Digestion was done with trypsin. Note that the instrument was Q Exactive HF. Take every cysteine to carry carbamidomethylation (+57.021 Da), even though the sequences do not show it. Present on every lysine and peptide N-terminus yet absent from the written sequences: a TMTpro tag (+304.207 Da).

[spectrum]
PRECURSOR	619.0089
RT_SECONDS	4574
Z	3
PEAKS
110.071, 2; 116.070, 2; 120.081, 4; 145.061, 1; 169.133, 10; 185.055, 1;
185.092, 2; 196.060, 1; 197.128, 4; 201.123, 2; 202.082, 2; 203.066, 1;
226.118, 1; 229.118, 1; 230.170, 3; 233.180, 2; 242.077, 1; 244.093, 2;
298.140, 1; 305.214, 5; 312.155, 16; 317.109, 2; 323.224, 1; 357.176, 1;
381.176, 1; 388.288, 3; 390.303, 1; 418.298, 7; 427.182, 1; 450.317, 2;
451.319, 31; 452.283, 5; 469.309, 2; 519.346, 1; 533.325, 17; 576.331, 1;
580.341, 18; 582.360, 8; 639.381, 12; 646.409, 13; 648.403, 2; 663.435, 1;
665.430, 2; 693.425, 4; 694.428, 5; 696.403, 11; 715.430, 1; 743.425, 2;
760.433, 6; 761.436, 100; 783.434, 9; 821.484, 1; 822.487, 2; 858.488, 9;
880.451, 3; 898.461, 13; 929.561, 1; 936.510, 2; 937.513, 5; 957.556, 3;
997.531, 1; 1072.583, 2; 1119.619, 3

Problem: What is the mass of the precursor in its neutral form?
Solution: 1854.005 Da [(m/z − 1.00728) × 3].

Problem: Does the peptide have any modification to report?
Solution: None.

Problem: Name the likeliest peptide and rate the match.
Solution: LDLDPVDSGGMK (99%)

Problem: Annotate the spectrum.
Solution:
y1: 451.319
y2: 582.360
y3: 639.381
y4: 696.403
y5: 783.434
y6: 898.461
y7: 997.531
b1: 418.298
b2: 533.325
b3: 646.409
b4: 761.436
b5: 858.488
b6: 957.556
b7: 1072.583
y6-H2O: 880.451
b4-H2O: 743.425
a1: 390.303
a6: 929.561
int SG: 145.061
int PV-CO: 169.133
int DS-H2O: 185.055
int PV: 197.128
int DL-CO: 201.123
int SGG: 202.082
int DS: 203.066
int DL: 229.118
int DPV: 312.155
int DSGG: 317.109
int DPVD: 427.182
tag ion: 305.214

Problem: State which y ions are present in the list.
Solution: y1, y2, y3, y4, y5, y6 and y7.

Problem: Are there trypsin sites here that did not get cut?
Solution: It has none.

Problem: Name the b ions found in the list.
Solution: b1, b2, b3, b4, b5, b6 and b7.

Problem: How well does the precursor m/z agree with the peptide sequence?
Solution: Theory gives m/z 619.0091; the error is then -0.3 ppm.